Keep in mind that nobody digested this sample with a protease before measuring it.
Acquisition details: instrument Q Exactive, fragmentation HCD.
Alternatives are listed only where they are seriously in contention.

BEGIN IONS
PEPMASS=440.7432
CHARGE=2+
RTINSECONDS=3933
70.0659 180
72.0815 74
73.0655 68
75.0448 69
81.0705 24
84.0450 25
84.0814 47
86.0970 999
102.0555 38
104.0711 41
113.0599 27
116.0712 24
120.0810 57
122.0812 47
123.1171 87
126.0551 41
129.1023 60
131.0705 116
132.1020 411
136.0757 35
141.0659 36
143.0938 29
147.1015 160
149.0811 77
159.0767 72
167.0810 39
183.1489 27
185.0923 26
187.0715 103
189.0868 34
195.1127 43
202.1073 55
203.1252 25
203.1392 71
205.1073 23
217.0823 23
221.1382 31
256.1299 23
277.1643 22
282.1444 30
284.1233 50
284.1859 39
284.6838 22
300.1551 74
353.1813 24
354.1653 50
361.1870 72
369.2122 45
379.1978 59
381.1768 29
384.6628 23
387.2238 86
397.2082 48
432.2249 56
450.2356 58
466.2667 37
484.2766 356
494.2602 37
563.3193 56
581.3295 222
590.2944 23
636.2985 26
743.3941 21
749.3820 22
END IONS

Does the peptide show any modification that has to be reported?
Negative.

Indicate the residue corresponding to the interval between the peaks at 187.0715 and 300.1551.
The gap amounts to 113.0836; the matching residue is leucine or isoleucine (L/I) at residue mass 113.0841.

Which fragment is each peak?
132.1020 (y1); 203.1392 (y2); 387.2238 (y4); 484.2766 (y5); 581.3295 (y6); 187.0715 (b2); 300.1551 (b3); 397.2082 (b4); 494.2602 (b5); 749.3820 (b8); 369.2122 (y4-H2O); 466.2667 (y5-H2O); 563.3193 (y6-H2O); 282.1444 (b3-H2O); 379.1978 (b4-H2O); 159.0767 (a2); 432.2249 (precursor-NH3++); 167.0810 (internal PS-H2O); 185.0923 (internal PS); 195.1127 (internal PP); 256.1299 (internal PSA); 353.1813 (internal PPSA); 450.2356 (internal PPPSA); 70.0659 (imm P); 86.0970 (imm L/I)

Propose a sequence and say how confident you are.
1. ADLPPPSAL, 0.99

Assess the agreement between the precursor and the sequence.
Taking 440.7424 as the calculated m/z, the error equals +1.9 ppm.

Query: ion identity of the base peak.
m/z 86.0970 is assigned as imm L/I, that is, the immonium ion of leucine or isoleucine.